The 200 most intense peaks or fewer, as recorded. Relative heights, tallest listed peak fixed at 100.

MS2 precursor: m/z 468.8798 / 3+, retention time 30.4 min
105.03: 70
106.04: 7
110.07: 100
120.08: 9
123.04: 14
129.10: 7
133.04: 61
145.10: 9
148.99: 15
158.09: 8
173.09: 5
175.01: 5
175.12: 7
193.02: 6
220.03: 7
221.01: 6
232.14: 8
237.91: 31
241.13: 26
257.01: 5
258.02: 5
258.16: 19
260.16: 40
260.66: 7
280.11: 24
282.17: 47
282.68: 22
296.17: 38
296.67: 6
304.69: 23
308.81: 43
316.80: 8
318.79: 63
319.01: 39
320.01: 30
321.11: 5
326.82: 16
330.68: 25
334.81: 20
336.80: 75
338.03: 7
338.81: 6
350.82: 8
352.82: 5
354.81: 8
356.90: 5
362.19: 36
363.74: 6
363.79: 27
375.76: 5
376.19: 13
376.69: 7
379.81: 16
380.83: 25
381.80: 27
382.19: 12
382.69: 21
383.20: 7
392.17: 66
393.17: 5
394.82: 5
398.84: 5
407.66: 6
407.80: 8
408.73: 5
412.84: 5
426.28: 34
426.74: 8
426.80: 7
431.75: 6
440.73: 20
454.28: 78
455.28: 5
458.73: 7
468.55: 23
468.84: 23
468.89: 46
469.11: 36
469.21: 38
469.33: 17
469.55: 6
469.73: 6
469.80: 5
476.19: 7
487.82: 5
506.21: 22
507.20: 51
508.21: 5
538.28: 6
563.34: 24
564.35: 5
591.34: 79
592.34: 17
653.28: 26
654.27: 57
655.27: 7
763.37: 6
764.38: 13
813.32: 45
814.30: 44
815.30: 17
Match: TRPVHC(+57.02)FN(+0.98)C(+57.02)GR
Probability correct: 98%
Mods: carbamidomethylation on C6, deamidation on N8 and carbamidomethylation on C9
Elemental formula: C57H89N21O17S2
Backbone bonds with an ion: 9 of 10
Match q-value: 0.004
Protein: 40S ribosomal protein S26 (Tc00.1047053503801.20, Q4CYE4)
Protein positions: 20-30
Species: Trypanosoma cruzi
Order not shown by the fragments: T1-R2
Annotated peaks: 110.07 -> immonium H, 120.08 -> immonium F, 133.04 -> immonium C(cam), 158.09 -> y1-NH3, 175.12 -> y1, 232.14 -> y2, 241.13 -> b2-NH3, 258.16 -> b2, 296.17 -> b5²⁺, 296.67 -> b5²⁺ isotope, 350.82 -> y8³⁺, 376.19 -> b6²⁺, 376.69 -> b6²⁺ isotope, 392.17 -> y3, 393.17 -> y3 isotope, 407.66 -> y6²⁺, 426.28 -> a4, 454.28 -> b4, 455.28 -> b4 isotope, 476.19 -> y7²⁺, 507.20 -> y4, 563.34 -> a5, 564.35 -> a5 isotope, 591.34 -> b5, 592.34 -> b5 isotope, 654.27 -> y5, 655.27 -> y5 isotope, 814.30 -> y6, 815.30 -> y6 isotope

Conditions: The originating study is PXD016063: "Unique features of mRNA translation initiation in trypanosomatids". Organisms in this study: Leishmania tarentolae and Trypanosoma cruzi strain CL Brener. Digestion of the proteins employed trypsin. Spectra from Q Exactive.